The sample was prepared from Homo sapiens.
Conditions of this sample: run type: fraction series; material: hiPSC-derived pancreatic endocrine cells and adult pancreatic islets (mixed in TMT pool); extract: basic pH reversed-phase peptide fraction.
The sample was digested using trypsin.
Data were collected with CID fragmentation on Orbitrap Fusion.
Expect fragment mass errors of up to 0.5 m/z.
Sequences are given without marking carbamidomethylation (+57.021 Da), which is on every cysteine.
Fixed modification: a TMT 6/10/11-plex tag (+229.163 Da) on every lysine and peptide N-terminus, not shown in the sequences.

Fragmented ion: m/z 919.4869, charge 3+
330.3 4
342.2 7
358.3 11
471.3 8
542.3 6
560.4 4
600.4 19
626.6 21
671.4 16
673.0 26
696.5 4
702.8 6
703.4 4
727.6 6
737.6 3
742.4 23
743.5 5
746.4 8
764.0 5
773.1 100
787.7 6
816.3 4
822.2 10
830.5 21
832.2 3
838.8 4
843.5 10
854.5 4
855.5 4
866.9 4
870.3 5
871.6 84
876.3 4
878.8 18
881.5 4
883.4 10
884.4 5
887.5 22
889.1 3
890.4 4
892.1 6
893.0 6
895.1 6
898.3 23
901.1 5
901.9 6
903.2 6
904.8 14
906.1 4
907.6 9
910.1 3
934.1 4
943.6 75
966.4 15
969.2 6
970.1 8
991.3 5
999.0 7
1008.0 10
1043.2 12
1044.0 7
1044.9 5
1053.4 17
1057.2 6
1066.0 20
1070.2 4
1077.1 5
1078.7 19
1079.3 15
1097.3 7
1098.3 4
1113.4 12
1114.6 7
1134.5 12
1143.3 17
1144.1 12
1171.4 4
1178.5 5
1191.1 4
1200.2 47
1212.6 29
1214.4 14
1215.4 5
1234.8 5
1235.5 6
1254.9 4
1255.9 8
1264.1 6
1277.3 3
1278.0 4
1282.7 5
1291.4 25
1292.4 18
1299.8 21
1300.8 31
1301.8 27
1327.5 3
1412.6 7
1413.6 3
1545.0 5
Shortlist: {"QLEAAEPEDAELTFGSGRPQLLR": "almost certain, 99%"}
PTMs: only the fixed ones; Elemental formula: C117[13C]4H195N32[15N]O40; Calculated monoisotopic mass: 2755.4344 Da; Error: +1.6 ppm; Explained intensity: 50%; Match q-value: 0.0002; Protein match: KN motif and ankyrin repeat domain-containing protein 4 (KANK4, Q5T7N3); Protein's organism: Homo sapiens; Precursor neutral mass: 2755.439 Da; Order taken from the database: L12-F14, G15-R18, P19-R23
Fragment assignments: 330.3: a1; 358.3: b1; 471.3: b2; 600.4: b3; 626.6: y5; 671.4: b4; 673.0: y12^2+; 737.6: y13^2+; 742.4: b5; 743.5: b5 isotope; 773.1: y14^2+; 830.5: y15^2+; 843.5: a6; 854.5: b6-17; 871.6: b6; 887.5: b14^2+; 895.1: y16^2+; 943.6: y17^2+; 1008.0: y18^2+; 1066.0: b18^2+; 1079.3: y20^2+; 1134.5: y21-18^2+; 1200.2: y22^2+; 1212.6: b9; 1412.6: b11; 1413.6: b11 isotope; 1545.0: y14